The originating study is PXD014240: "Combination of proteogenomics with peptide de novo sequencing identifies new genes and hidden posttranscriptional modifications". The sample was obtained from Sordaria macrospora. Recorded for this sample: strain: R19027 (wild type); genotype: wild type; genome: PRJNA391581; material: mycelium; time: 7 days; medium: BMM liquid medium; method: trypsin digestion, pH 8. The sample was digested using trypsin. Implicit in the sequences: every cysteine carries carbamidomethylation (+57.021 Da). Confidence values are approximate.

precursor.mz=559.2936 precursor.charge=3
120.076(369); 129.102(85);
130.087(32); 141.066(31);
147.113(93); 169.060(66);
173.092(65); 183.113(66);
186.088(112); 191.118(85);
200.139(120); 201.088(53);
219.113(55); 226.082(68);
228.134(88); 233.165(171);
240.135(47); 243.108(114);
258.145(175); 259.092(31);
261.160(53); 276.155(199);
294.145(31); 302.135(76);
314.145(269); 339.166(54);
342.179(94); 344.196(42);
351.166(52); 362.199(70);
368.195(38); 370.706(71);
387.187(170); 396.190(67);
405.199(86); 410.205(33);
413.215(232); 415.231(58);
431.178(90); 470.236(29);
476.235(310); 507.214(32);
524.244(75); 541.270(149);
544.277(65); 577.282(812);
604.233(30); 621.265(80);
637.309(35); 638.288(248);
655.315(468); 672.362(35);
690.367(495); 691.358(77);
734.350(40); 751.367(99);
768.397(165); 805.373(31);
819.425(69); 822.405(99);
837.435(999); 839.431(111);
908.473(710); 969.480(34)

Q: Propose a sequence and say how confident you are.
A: ANQVQNIAFLTAEEK (confidence 99%)

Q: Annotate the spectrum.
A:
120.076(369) ?; 129.102(85) y(1)-H2O;
130.087(32) y(1)-NH3; 141.066(31) ?;
147.113(93) y(1); 169.060(66) b(2)-NH3;
173.092(65) TA internal; 183.113(66) ?;
186.088(112) b(2); 191.118(85) AF-CO internal;
200.139(120) QV-CO internal; 201.088(53) AE internal;
219.113(55) AF internal; 226.082(68) ?;
228.134(88) QV internal; 233.165(171) FL-CO internal;
240.135(47) ?; 243.108(114) NQ internal;
258.145(175) y(2)-H2O; 259.092(31) EE internal;
261.160(53) FL internal; 276.155(199) y(2);
294.145(31) ?; 302.135(76) TAE internal;
314.145(269) b(3); 339.166(54) ?;
342.179(94) NQV internal; 344.196(42) ?;
351.166(52) ?; 362.199(70) ?;
368.195(38) ?; 370.706(71) ?;
387.187(170) y(3)-H2O; 396.190(67) b(4)-NH3;
405.199(86) y(3); 410.205(33) ?;
413.215(232) b(4); 415.231(58) ?;
431.178(90) TAEE internal; 470.236(29) NQVQ internal;
476.235(310) y(4); 507.214(32) ?;
524.244(75) b(5)-NH3; 541.270(149) b(5);
544.277(65) ?; 577.282(812) y(5);
604.233(30) ?; 621.265(80) ?;
637.309(35) b(6)-H2O; 638.288(248) b(6)-NH3;
655.315(468) b(6); 672.362(35) y(6)-H2O;
690.367(495) y(6); 691.358(77) ?;
734.350(40) ?; 751.367(99) b(7)-NH3;
768.397(165) b(7); 805.373(31) ?;
819.425(69) y(7)-H2O; 822.405(99) b(8)-NH3;
837.435(999) y(7); 839.431(111) b(8);
908.473(710) y(8); 969.480(34) b(9)-NH3

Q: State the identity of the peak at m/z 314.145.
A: The signal at m/z 314.145 is annotated b(3): the first 3 residues (ANQ), charge 1+.